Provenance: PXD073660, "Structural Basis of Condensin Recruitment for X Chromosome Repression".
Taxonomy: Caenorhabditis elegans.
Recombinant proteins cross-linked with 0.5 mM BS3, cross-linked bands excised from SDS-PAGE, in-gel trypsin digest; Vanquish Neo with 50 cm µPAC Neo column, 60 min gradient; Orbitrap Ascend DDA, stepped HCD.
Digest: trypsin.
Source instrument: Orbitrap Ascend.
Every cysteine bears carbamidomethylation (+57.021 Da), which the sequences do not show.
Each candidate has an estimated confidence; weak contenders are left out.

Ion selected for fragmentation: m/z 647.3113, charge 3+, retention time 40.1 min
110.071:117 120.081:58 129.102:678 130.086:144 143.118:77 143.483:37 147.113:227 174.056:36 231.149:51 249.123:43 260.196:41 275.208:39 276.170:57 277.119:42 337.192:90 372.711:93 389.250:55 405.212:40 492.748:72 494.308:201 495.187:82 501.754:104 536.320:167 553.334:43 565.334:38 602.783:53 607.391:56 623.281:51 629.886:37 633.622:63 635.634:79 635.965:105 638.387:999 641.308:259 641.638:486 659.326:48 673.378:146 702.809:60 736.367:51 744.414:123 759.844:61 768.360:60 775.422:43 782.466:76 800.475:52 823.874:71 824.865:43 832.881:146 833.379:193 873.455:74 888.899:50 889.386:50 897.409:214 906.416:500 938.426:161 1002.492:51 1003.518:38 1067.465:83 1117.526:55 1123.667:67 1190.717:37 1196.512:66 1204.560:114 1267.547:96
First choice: KFEW(diox)LSDEEAHFNKK (prob. 90%)
PTMs: dioxidation on W4
Error: +0.5 ppm
Protein match: Mitotic chromosome and X-chromosome-associated protein mix-1 (mix-1, Q09591)
Neutral mass: 1938.912 Da
Annotation: 110.071 -> immonium H; 120.081 -> immonium F; 129.102 -> y1-H2O; 130.086 -> y1-NH3; 147.113 -> y1; 249.123 -> int FE-CO; 275.208 -> y2; 276.170 -> b2; 277.119 -> int FE; 337.192 -> y5++; 372.711 -> y6++; 389.250 -> y3; 405.212 -> b3; 492.748 -> y8-H2O++; 495.187 -> int FEW(diox); 501.754 -> y8++; 536.320 -> y4; 602.783 -> y10++; 623.281 -> b4; 641.308 -> p-H2O+++; 641.638 -> p-NH3+++; 659.326 -> y11++; 673.378 -> y5; 702.809 -> b11++; 736.367 -> b5; 744.414 -> y6; 759.844 -> y12-NH3++; 768.360 -> y12++; 823.874 -> y13-H2O++; 832.881 -> y13++; 833.379 -> y13++ 13C; 873.455 -> y7; 888.899 -> b14-NH3++; 897.409 -> b14++; 906.416 -> y14++; 938.426 -> b7; 1002.492 -> y8; 1067.465 -> b8; 1117.526 -> y9; 1196.512 -> b9; 1204.560 -> y10; 1267.547 -> b10